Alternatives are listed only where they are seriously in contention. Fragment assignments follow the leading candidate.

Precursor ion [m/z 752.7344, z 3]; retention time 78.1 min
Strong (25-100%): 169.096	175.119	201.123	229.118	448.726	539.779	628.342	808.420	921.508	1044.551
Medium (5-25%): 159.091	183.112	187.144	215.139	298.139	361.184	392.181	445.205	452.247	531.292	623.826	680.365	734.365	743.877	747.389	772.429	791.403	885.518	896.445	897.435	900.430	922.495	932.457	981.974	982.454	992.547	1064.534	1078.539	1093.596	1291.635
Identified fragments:
169.096	b2+
452.247	y4+
623.826	b12-H2O++
680.365	y6+
734.365	y7-NH3+
791.403	y8-NH3+
808.420	y8+
921.508	y9+
992.547	y10+
1044.551	y20++
1064.534	b10+
1093.596	y11+
Peptide call: (+26.02)-AAPLSRDPTEVTAIGAVEASFK, very weak
Precursor neutral mass: 2255.181 Da

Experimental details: Sampled organism(s): Mus musculus. Recorded for this sample: strain: C57BL/6; material: jejunum enterocytes. Peptides were produced with trypsin as the protease. Precursor fragmentation: HCD.